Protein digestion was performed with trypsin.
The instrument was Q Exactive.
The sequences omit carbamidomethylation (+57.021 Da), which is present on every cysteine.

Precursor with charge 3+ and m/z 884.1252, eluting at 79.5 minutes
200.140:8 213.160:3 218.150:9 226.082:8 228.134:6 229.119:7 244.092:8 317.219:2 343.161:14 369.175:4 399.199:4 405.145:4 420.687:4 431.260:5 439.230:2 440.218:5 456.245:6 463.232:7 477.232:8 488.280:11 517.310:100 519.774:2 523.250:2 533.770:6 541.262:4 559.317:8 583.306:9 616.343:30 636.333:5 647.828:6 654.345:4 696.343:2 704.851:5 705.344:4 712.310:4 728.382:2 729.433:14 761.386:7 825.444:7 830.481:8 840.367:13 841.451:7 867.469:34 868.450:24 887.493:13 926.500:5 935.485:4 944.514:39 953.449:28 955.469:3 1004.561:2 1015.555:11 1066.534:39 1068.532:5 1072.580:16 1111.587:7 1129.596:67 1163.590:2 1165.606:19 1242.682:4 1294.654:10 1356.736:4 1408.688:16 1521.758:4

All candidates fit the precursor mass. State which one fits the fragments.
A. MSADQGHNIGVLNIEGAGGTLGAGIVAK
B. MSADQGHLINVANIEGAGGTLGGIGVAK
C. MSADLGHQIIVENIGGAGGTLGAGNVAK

Selected: C, MSADLGHQIIVENIGGAGGTLGAGNVAK. Match counts for b and y ions: 3 for A, 7 for B and 31 for C.

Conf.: 0.99
Matched peaks: 200.140 = y2-18; 213.160 = internal-IV; 218.150 = y2; 226.082 = internal-EN-18; 228.134 = internal-NI; 229.119 = internal-DL; 244.092 = internal-EN; 317.219 = y3; 343.161 = internal-VEN; 405.145 = b4; 420.687 = b8^2; 431.260 = y4; 456.245 = internal-IVEN; 477.232 = b9^2; 488.280 = y5; 533.770 = b10^2; 559.317 = y6; 583.306 = b11^2; 616.343 = y7; 647.828 = b12^2; 696.343 = b13-17^2; 704.851 = b13^2; 712.310 = b7; 729.433 = y8; 761.386 = b14^2; 830.481 = y9; 840.367 = b8; 887.493 = y10; 926.500 = y11-18; 944.514 = y11; 953.449 = b9; 1015.555 = y12; 1066.534 = b10; 1072.580 = y13; 1111.587 = y14-18; 1129.596 = y14; 1165.606 = b11; 1242.682 = y15; 1294.654 = b12; 1356.736 = y16; 1408.688 = b13; 1521.758 = b14